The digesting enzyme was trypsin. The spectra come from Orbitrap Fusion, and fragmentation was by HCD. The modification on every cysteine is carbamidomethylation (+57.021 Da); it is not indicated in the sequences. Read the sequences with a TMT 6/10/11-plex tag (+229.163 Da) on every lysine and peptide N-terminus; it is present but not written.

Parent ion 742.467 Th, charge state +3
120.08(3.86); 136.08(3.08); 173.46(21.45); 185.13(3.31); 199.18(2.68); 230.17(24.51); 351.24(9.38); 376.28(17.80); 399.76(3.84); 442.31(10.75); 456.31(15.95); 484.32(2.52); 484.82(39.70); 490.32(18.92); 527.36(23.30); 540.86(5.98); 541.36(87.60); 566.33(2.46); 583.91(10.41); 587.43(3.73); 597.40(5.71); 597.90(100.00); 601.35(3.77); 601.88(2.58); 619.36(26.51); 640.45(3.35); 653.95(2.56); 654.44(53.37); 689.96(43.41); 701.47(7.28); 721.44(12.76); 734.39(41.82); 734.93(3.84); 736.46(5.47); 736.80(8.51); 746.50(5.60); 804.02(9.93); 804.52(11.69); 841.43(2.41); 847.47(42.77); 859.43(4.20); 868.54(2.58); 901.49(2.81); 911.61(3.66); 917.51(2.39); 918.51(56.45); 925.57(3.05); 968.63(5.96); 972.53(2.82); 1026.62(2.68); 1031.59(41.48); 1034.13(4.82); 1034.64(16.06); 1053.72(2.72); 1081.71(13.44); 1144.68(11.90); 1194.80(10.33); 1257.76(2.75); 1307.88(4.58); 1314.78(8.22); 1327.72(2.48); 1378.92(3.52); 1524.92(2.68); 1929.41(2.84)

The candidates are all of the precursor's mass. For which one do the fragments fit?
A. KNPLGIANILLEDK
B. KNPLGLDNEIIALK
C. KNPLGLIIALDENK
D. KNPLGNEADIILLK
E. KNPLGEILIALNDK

C fits best. The matched b and y ions number 16 for A, 16 for B, 30 for C, 13 for D and 13 for E.

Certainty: 0.99
Peak identities:
597.90,b7++
541.36,b6++
918.51,y6
654.44,b8++
689.96,b9++
847.47,y5
734.39,y4
1031.59,y7
484.82,b5++
619.36,y3
230.17,cleaved tag
490.32,y2
376.28,y1
456.31,b4++
1081.71,b6
1144.68,y8
804.52,b11++ 13C
1194.80,b7
804.02,b11++
351.24,b2++
736.80,parent-NH3+++
1314.78,y10
701.47,b2
968.63,b5
746.50,b10++
736.46,parent-H2O+++
1307.88,b8
399.76,b3++
601.35,y3-H2O
587.43,b1
911.61,b4
1378.92,b9
185.13,internal IA
901.49,y6-NH3
1257.76,y9
1053.72,a6
1524.92,y12
868.54,b12++